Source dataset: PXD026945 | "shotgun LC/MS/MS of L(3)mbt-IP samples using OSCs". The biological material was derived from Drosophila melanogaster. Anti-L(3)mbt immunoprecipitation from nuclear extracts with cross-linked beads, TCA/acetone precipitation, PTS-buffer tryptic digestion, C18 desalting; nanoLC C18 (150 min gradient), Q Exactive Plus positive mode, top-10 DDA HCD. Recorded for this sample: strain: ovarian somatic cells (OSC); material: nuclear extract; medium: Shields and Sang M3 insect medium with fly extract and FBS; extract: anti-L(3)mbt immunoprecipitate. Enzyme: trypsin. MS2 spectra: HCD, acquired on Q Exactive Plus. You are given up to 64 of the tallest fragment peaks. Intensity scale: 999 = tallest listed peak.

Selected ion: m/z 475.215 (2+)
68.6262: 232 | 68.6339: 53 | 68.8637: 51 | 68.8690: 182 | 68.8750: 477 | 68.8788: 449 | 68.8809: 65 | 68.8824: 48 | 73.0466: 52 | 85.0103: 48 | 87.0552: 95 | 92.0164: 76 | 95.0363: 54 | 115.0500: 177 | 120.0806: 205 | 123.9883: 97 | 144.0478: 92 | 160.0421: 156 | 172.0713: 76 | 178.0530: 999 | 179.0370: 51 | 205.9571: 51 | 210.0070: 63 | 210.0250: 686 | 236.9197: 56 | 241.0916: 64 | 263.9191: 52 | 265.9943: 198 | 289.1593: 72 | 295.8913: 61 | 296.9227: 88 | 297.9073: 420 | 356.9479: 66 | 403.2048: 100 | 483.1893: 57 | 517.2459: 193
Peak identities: 120.08 -> imm F | 517.25 -> y4 | 115.05 -> b2 | 403.20 -> y3 | 87.06 -> a2 | 172.07 -> b3 | 289.16 -> y2
Ranked matches: {"GGGNFNNNR": 0.99}
Chemical formula: C37H56N16O14 | Calculated mass: 948.4162 Da | Matched intensity: 15% | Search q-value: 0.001 | Measured neutral mass: 948.415 Da | Residues whose order the peaks leave open: N4-F5, N8-R9